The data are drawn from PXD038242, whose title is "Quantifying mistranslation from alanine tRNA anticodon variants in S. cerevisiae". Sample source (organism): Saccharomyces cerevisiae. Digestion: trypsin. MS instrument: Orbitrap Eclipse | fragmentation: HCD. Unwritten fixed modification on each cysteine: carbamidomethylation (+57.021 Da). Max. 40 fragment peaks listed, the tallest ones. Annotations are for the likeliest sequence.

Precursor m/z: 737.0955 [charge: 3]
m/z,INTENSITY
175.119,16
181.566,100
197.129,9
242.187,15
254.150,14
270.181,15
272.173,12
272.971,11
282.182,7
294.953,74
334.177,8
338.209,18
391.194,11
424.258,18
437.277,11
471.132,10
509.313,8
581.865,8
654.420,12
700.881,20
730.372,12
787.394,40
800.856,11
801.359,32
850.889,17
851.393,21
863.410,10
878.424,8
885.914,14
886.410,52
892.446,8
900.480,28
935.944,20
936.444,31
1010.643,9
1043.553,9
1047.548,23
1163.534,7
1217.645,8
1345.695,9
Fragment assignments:
| m/z | ion |
|---|---|
| 175.119 | y_1 |
| 242.187 | a_2 |
| 270.181 | b_2 |
| 272.173 | y_2 |
| 282.182 | int(APL) |
| 509.313 | int(PLQK(+42.01)) |
| 581.865 | b_10++ |
| 654.420 | b_6 |
| 730.372 | y_6 |
| 787.394 | y_7 |
| 900.480 | y_8 |
| 1047.548 | y_9 |
| 1217.645 | y_10 |
Candidates, best first:
1. K(+42.01)VLLSAPLQK(+42.01)FLGSEELPR	fairly high
Modifications: acetylation on K1 and acetylation on K10 | Molecular formula: C102H169N25O29 | Monoisotopic mass: 2208.2518 Da | Mass error: +5.8 ppm | Intensity explained: 27% | Bond coverage: 9 of 18 | Species: Saccharomyces cerevisiae | Observed mass: 2208.265 Da | Order taken from the database: K1-V2, L3-A6, P7-Q9, S14-L17